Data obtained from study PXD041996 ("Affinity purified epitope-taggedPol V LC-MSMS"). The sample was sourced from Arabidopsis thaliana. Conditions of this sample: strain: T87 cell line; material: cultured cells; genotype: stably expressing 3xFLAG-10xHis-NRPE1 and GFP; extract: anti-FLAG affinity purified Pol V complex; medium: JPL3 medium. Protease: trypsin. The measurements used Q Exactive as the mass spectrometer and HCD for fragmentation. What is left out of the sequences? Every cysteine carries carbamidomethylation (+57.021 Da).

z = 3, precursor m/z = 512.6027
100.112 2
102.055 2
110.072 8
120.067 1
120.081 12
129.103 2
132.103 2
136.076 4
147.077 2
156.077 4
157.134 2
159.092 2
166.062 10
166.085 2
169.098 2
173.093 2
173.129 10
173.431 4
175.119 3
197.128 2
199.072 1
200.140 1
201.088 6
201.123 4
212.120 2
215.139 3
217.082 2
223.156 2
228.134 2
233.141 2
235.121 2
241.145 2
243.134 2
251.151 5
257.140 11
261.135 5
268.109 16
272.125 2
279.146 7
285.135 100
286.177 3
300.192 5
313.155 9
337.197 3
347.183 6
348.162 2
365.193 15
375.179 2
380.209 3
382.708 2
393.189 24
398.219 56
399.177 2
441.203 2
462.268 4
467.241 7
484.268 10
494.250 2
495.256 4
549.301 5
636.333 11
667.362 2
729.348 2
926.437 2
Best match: ELSELASGLSSSTVR (0.90)
Modified residues: none; Monoisotopic mass: 1534.7839 Da; Precursor neutral mass: 1534.786 Da; Residues whose order the peaks leave open: E1-L2, S3-L9, S12-V14
Peaks accounted for: y6 636.333 | y5 549.301 | y4 462.268 | a2 215.139 | y1 175.119 | b2 243.134 | a1 102.055 | b4-H2O 441.203